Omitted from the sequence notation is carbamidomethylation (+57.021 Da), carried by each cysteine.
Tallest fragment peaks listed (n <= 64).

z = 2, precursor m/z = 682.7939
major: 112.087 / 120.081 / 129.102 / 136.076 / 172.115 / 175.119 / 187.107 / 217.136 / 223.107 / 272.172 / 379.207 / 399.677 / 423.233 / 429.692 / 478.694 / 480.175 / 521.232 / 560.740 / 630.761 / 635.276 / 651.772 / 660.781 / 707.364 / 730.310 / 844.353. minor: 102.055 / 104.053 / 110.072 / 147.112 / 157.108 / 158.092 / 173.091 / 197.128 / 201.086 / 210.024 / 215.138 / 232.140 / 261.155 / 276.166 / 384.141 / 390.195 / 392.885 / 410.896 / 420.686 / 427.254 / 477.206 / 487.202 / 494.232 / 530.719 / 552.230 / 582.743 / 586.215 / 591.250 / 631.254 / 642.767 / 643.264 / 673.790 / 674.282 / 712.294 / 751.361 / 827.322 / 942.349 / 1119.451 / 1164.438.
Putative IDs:
* AEFDIVNDFTR plus a calcium ion in place of two protons (+37.947 Da), site not determined, probability 0.90
Source protein: Suppressor of kinetochore protein 1, putative (PF3D7_1367000, Q8ID38)
Precursor neutral mass: 1363.573 Da
Assignments:
ion	m/z
imm E	102.06
imm R-NH3	112.09
imm F	120.08
y1-H2O	157.11
y1-NH3	158.09
a2	173.09
y1	175.12
b2	201.09
y2	276.17
y3	423.23
int(D(ca)IVN)	480.18
y4-NH3	521.23
y5-NH3	635.28
precursor-H2O²⁺	673.79
precursor-NH3²⁺	674.28
b7	827.32
b8	942.35

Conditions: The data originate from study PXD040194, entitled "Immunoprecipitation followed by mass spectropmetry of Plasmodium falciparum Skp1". Species: Plasmodium falciparum 3D7. Peptides were produced with trypsin as the protease. The mass spectrometer used was Q Exactive HF, with HCD as the fragmentation method.